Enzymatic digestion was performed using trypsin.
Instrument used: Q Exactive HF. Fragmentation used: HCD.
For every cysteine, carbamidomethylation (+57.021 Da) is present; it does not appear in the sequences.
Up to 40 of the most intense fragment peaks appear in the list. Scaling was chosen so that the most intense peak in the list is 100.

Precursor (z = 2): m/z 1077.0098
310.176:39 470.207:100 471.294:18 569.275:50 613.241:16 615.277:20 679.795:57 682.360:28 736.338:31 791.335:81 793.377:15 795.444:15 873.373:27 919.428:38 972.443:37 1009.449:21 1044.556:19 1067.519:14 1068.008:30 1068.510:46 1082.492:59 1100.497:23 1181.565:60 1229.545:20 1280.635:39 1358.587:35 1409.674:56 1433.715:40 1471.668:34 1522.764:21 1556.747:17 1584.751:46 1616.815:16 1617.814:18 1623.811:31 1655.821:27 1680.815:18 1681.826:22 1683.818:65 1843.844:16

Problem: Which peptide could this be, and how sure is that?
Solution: SQERENEVQEELLVCYK
Estimated probability: 0.99
Other possibilities: none

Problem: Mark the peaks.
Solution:
y2: 310.18
y3: 470.21
y4: 569.28
y5: 682.36
y6: 795.44
b7: 873.37
b8: 972.44
b9: 1100.50
b10: 1229.55
b10^2: 615.28
b11: 1358.59
b11^2: 679.80
b12: 1471.67
b12^2: 736.34
b13: 1584.75
b14: 1683.82
b15: 1843.84
b9-H2O: 1082.49
a13: 1556.75
a14: 1655.82
prec-H2O^2: 1068.01
prec-NH3^2: 1068.51